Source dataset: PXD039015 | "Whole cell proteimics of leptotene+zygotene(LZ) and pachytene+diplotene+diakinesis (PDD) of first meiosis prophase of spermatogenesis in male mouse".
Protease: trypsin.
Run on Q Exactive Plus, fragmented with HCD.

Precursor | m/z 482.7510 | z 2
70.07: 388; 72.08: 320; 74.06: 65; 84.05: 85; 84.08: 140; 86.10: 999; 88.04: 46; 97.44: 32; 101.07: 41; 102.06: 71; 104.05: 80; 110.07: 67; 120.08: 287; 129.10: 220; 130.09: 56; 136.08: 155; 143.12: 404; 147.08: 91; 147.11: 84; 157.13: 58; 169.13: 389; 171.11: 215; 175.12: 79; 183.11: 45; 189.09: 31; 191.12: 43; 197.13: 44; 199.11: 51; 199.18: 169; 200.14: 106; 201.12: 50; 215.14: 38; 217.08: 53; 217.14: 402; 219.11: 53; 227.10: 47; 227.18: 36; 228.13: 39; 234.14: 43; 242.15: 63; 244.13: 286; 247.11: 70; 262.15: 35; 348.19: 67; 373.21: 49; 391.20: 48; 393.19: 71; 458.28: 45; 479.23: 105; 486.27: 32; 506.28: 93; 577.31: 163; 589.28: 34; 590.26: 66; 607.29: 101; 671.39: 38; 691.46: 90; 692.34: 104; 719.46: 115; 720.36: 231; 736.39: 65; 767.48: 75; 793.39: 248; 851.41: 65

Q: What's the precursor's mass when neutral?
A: Neutral mass: 963.487 Da; formula: (m/z − 1.00728) × 2.

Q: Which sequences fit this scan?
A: LMLQMNSK - probable

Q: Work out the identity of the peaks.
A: Imm-Q-NH3 = 84.05, Imm-K-NH3 = 84.08, Imm-L/I = 86.10, Imm-Q = 101.07, Imm-M = 104.05, y_1-H2O+ = 129.10, y_1-NH3+ = 130.09, y_1+ = 147.11, a_2+ = 217.14, y_2+ = 234.14, y_3+ = 348.19, y_4+ = 479.23, b_4+ = 486.27, y_5-H2O+ = 589.28, y_5-NH3+ = 590.26, y_5+ = 607.29, y_7+ = 851.41

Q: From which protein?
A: M-phase phosphoprotein 6 (Mphosph6, Q9D1Q1), residues 87 to 94.

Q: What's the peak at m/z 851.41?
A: The identity of the m/z 851.41 peak is y_7+: the last 7 residues (MLQMNSK), charge 1+.